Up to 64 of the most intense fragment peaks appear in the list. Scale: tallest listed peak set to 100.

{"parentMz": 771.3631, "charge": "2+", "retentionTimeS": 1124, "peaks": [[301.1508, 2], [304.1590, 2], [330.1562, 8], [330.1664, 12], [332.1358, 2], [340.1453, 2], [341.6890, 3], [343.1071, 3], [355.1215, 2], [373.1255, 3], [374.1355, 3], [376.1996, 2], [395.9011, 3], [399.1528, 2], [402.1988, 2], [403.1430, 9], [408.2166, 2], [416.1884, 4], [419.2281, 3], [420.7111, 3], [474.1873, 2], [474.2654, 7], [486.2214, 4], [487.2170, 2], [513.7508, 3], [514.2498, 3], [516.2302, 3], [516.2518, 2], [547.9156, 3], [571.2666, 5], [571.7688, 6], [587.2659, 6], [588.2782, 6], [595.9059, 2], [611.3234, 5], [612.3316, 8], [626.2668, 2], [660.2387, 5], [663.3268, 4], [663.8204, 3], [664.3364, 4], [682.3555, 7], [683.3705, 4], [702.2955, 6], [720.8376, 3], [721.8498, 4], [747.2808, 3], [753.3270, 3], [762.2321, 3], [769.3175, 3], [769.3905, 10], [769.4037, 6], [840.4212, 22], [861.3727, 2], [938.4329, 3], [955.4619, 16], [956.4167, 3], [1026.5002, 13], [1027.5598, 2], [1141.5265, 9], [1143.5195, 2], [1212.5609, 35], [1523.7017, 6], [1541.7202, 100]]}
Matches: {"TDIADADASAHVAER": "firm, 99%"}
Mods: none; Formula: C62H100N20O26; Calculated mass: 1540.7118 Da; Precursor mass error: -0.1 ppm; Bond coverage: 12 of 14; Source protein: tRNA modification GTPase MnmE (mnmE, B8GW34); Species: Caulobacter vibrioides; Precursor neutral mass: 1540.712 Da; Stretches of unproven order: V12-A13, E14-R15
Ions assigned: 304.16 [y2], 474.27 [y4], 611.32 [y5], 682.36 [y6], 769.39 [y7], 840.42 [y8], 955.46 [y9], 1026.50 [y10], 513.75 [y10^2], 1141.53 [y11], 571.27 [y11^2], 1212.56 [y12], 663.33 [y13^2], 720.84 [y14^2], 330.17 [b3], 516.23 [b5], 587.27 [b6], 702.30 [b7], 376.20 [y7-H2O^2], 938.43 [y9-NH3], 1541.72 [p], 514.25 [y10^2 iso1], 571.77 [y11^2 iso1]

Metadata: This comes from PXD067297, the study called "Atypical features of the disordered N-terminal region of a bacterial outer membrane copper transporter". The sample derives from Caulobacter vibrioides NA1000. Recorded for this sample: strain: NA1000; medium: PYE. Proteolysis was carried out with trypsin. Analysis was carried out on timsTOF Pro.